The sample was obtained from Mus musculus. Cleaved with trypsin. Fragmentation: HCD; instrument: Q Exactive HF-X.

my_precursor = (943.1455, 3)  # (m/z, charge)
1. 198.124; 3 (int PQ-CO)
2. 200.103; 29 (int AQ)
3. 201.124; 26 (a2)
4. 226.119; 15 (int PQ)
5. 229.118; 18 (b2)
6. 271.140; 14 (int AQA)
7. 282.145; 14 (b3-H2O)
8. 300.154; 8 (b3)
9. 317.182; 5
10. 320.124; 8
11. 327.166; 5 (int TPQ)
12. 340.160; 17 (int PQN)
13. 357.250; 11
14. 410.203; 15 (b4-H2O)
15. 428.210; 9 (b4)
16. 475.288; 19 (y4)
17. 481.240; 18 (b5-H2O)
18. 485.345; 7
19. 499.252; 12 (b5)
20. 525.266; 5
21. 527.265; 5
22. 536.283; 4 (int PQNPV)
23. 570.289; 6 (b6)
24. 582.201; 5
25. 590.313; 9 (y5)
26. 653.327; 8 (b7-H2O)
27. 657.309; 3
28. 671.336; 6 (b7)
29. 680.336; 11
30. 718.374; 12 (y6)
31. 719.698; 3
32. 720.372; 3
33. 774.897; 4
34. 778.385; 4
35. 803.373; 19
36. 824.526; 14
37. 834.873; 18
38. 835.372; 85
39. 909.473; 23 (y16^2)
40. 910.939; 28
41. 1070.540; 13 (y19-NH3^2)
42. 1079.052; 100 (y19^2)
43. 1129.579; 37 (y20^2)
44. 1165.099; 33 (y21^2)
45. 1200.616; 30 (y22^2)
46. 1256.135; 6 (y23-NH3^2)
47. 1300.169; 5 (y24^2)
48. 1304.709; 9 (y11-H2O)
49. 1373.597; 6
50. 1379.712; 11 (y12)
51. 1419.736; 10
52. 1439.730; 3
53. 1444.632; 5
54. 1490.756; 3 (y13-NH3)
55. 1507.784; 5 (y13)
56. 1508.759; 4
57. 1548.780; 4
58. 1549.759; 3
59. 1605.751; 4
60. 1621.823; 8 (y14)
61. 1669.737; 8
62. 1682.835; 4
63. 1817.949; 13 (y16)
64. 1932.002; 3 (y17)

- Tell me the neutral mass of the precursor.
  Multiplying (m/z − 1.00728) by 3 gives a neutral mass of 2826.415 Da.

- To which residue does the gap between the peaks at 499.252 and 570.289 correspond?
  It works out to 71.037, which fits alanine (A) (residue mass 71.037).

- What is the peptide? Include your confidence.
  EVAQAATPQNPVNQGKETFVQDSQLK 0.99
Likely co-fragmented peptide: SSYEDYTDTPLEKPLK, 2+, precursor 943.46. Ions: y3 357.250, y4 485.345, b5 582.201, y7 824.526, y12 1419.736, y13 1548.780